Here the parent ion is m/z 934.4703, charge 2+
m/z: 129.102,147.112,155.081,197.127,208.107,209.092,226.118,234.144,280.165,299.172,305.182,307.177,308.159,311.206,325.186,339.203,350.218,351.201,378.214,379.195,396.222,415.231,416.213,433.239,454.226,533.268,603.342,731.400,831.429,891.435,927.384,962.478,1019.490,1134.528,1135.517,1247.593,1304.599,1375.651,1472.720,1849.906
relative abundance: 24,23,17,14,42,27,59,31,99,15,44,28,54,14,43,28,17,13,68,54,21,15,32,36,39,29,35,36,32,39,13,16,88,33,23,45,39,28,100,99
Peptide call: QPVAPGALDGAC[Carbamidomethyl]GAGIQASK, 99%
Formula: C78H130N24O27S
Explained intensity: 82%
Bond coverage: 15 of 19
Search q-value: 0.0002
Order taken from the database: Q1-P2, G6-A7, G13-A14, G15-I16
Fragment matches: 147.112 (y1), 234.144 (y2), 305.182 (y3), 433.239 (y4), 603.342 (y6), 731.400 (y8), 891.435 (y9), 962.478 (y10), 1019.490 (y11), 1134.528 (y12), 1247.593 (y13), 1375.651 (y15), 1472.720 (y16), 226.118 (b2), 325.186 (b3), 396.222 (b4), 129.102 (y1-18), 415.231 (y4-18), 416.213 (y4-17), 208.107 (b2-18), 209.092 (b2-17), 307.177 (b3-18), 308.159 (b3-17), 378.214 (b4-18), 379.195 (b4-17), 533.268 (b6-17), 831.429 (b9-18), 1304.599 (b15-18), 155.081 (internal PG), 197.127 (internal PV), 299.172 (internal GIQ), 339.203 (internal PGAL), 454.226 (internal PGALD)

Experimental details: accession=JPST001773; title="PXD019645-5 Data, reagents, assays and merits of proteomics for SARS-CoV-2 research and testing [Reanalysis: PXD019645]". The digestion used trypsin. For these measurements the instrument was Orbitrap Fusion Lumos.